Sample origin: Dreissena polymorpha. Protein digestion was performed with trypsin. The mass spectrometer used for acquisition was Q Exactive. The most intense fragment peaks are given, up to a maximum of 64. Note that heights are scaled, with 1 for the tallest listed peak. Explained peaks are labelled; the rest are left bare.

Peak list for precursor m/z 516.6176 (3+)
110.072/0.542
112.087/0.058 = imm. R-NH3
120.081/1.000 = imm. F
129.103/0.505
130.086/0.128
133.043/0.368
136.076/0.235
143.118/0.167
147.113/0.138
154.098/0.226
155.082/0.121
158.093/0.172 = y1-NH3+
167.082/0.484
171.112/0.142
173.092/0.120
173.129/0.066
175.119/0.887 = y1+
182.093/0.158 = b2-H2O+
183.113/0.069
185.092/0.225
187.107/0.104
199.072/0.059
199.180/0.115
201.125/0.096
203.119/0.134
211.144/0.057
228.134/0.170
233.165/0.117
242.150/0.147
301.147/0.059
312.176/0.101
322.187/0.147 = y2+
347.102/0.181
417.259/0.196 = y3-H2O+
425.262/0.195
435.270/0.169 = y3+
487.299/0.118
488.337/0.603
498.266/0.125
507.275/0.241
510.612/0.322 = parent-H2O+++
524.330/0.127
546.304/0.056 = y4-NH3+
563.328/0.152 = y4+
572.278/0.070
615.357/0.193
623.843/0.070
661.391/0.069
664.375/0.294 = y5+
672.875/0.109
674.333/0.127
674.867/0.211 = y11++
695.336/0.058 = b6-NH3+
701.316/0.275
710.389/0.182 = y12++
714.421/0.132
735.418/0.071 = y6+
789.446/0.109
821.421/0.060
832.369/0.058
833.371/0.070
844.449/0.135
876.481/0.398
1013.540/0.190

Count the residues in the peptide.
Residues: 13.

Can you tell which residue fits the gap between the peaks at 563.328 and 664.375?
The spacing comes out at 101.047. That corresponds to threonine (T), residue mass 101.048.

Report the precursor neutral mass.
1546.831 Da [(m/z − 1.00728) × 3].

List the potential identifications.
QALDRQTATQLFR (fairly high, 90%)

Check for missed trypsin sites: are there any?
Missed cleavage count: 1; located after R5.

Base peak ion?
m/z 120.081 is labelled imm. F, which refers to the immonium ion of phenylalanine.

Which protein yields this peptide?
60S ribosomal protein L7a (DPMN_156138, A0A9D4J7A4), residues 85 to 97.